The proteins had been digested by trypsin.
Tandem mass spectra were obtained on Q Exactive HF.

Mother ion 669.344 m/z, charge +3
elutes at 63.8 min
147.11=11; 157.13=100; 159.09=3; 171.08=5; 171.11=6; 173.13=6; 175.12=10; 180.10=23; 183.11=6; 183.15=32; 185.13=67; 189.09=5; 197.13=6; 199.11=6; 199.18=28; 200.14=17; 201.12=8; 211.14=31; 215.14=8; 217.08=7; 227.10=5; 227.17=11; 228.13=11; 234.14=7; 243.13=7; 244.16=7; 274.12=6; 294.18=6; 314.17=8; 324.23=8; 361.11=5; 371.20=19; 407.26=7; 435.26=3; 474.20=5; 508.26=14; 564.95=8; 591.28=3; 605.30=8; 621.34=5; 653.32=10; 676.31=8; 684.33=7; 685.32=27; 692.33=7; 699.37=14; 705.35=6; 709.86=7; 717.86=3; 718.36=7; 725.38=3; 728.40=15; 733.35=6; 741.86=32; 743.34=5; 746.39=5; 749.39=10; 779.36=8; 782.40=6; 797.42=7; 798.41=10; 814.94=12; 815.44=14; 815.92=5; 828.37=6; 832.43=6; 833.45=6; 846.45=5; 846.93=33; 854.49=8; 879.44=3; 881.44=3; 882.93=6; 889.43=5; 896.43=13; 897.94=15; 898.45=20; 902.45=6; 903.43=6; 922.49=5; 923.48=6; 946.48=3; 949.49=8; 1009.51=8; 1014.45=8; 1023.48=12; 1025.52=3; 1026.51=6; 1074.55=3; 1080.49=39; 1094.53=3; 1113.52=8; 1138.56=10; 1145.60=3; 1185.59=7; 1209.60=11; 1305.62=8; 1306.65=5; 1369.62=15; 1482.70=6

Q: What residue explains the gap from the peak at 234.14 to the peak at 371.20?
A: Spacing 137.06 -> histidine (H), residue mass 137.06.

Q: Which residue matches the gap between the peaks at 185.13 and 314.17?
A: The step is 129.04; glutamate (E) has residue mass 129.04 and matches it.

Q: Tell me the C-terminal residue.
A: Residue: lysine (K).

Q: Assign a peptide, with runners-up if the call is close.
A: ALEPIIC(cam)AEIM(ox)QLHHSK
Match confidence: near certain, 99%

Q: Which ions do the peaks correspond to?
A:
m/z 147.11: y1
m/z 157.13: a2
m/z 183.15: internal PI-CO
m/z 185.13: b2
m/z 199.11: internal EP-CO
m/z 199.18: internal II-CO
m/z 211.14: internal PI
m/z 215.14: internal LE-CO
m/z 227.10: internal EP
m/z 227.17: internal II
m/z 234.14: y2
m/z 243.13: internal LE
m/z 274.12: internal IC(cam)
m/z 314.17: b3
m/z 324.23: internal PII
m/z 361.11: internal C(cam)AE
m/z 371.20: y3
m/z 474.20: internal IC(cam)AE
m/z 508.26: y4
m/z 564.95: y14^3
m/z 605.30: y10^2
m/z 621.34: y5
m/z 676.31: y11-H2O^2
m/z 684.33: internal PIIC(cam)AE
m/z 685.32: y11^2
m/z 709.86: y12-CH4SO^2
m/z 733.35: y12-NH3^2
m/z 741.86: y12^2
m/z 749.39: y6
m/z 797.42: b7
m/z 798.41: y13^2
m/z 846.93: y14^2
m/z 896.43: y7
m/z 902.45: y15-H2O^2
m/z 1009.51: y8
m/z 1138.56: y9
m/z 1145.60: y10-CH4SO
m/z 1209.60: y10
m/z 1369.62: y11
m/z 1482.70: y12